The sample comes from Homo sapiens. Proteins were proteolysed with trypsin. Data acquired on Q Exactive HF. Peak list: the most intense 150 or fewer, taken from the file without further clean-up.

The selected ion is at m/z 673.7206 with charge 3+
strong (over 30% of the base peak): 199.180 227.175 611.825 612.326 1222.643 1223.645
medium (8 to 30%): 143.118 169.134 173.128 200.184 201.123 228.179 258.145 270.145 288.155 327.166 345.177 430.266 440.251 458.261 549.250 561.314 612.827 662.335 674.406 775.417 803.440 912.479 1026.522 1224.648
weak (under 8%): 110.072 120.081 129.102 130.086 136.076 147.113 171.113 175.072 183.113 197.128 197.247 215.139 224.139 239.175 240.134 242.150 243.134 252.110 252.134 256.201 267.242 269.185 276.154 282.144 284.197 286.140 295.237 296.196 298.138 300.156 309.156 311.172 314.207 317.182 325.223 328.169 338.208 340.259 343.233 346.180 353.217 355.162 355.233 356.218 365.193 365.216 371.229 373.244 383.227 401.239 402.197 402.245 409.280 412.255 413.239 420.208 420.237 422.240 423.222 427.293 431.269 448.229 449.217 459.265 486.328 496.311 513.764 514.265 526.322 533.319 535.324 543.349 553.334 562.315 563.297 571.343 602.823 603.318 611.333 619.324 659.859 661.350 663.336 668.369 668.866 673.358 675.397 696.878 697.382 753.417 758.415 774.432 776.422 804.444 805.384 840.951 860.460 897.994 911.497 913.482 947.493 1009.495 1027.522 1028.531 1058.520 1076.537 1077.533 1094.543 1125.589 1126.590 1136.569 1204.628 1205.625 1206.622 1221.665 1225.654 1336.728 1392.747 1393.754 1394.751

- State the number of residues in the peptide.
  19 residues long.

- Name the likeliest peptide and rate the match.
  LLLSSLGIPVNHLIEGSQ(+0.98)K (confidence 95%)

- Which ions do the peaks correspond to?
  * 110.072 = imm. H
* 129.102 = y1-18
* 130.086 = y1-17
* 143.118 = int LG-28
* 147.113 = y1
* 169.134 = int PV-28
* 171.113 = int LG
* 173.128 = int LS-28
* 175.072 = int SS
* 183.113 = int LS-18
* 197.128 = int PV
* 199.180 = a2
* 200.184 = a2 M+1
* 201.123 = int LS
* 215.139 = int IE-28
* 227.175 = b2
* 228.179 = b2 M+1
* 243.134 = int IE
* 252.110 = int NH
* 258.145 = y2-18
* 270.145 = int LSS-18
* 276.154 = y2
* 282.144 = int IEG-18
* 284.197 = int LGI
* 288.155 = int LSS
* 296.196 = int LLS-18
* 300.156 = int IEG
* 311.172 = int PVN
* 314.207 = int LLS
* 338.208 = int LIE-18
* 340.259 = b3
* 345.177 = y3-18
* 346.180 = y3-18 M+1
* 356.218 = int LIE
* 365.193 = int NHL
* 371.229 = int SLGI
* 401.239 = int LLSS
* 402.197 = y4-18
* 409.280 = b4-18
* 413.239 = int LIEG
* 420.208 = y4
* 427.293 = b4
* 448.229 = y8-17^2+
* 496.311 = b5-18
* 513.764 = y9^2+
* 514.265 = y9^2+ M+1
* 549.250 = y5
* 561.314 = int PVNHL
* 562.315 = int PVNHL M+1
* 563.297 = y10^2+
* 602.823 = y11-18^2+
* 611.825 = y11^2+
* 612.326 = y11^2+ M+1
* 612.827 = y11^2+ M+2
* 659.859 = y12-17^2+
* 662.335 = y6
* 663.336 = y6 M+1
* 668.369 = y12^2+
* 668.866 = y12^2+ M+1
* 696.878 = y13^2+
* 697.382 = y13^2+ M+1
* 753.417 = y14^2+
* 775.417 = y7
* 776.422 = y7 M+1
* 912.479 = y8
* 913.482 = y8 M+1
* 1009.495 = y9-17
* 1026.522 = y9
* 1027.522 = y9 M+1
* 1028.531 = y9 M+2
* 1125.589 = y10
* 1126.590 = y10 M+1
* 1204.628 = y11-18
* 1205.625 = y11-17
* 1206.622 = y11-17 M+1
* 1222.643 = y11
* 1223.645 = y11 M+1
* 1224.648 = y11 M+2
* 1225.654 = y11 M+3
* 1392.747 = y13
* 1393.754 = y13 M+1
* 1394.751 = y13 M+2